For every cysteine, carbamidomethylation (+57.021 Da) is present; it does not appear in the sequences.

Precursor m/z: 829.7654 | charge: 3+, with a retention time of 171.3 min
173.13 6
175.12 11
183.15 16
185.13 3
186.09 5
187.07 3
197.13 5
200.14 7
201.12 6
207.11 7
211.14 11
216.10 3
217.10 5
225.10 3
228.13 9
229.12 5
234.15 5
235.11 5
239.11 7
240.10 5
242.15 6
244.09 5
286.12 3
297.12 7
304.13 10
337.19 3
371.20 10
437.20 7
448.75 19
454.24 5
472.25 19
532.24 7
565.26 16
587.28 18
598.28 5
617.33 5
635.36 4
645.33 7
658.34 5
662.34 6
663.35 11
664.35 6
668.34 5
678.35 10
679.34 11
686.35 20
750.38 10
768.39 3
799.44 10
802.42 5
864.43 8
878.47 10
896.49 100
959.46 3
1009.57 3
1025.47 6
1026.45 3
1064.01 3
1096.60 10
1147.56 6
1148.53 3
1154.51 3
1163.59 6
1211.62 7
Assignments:
- 234.15: y2
- 371.20: y3
- 472.25: y4
- 587.28: y5
- 686.35: y6
- 799.44: y7
- 896.49: y8
- 448.75: y8²⁺
- 1009.57: y9
- 1096.60: y10
- 1211.62: y11
- 235.11: b2
- 662.34: b6
- 454.24: y4-H2O
- 668.34: y6-H2O
- 878.47: y8-H2O
- 217.10: b2-H2O
- 304.13: b3-H2O
- 532.24: b5-NH3
- 645.33: b6-NH3
- 207.11: a2
- 173.13: internal SL-CO
- 183.15: internal LP-CO
- 200.14: internal LN-CO
- 201.12: internal SL
- 211.14: internal LP
- 225.10: internal HS
- 228.13: internal LN
- 229.12: internal N[Deamidated]L
- 239.11: internal TH
Shortlist:
  FSSLNLRETN[Deamidated]LDSLPLVDTHSK, fair, 65%
  FSSLN[Deamidated]LRETNLDSLPLVDTHSK, speculative, 20%
  FSSLNLRETNLDSLPLVDTHSK selected as M+1, speculative, 10%
Measured neutral mass: 2486.274 Da

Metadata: The sample was prepared from Homo sapiens. Experimental condition: material: colon mucosa biopsy; clinical group: rheumatoid arthritis, gastrointestinal healthy; method: label-free LC-MS/MS, Q Exactive Plus, positive DDA. Fragmentation technique: HCD.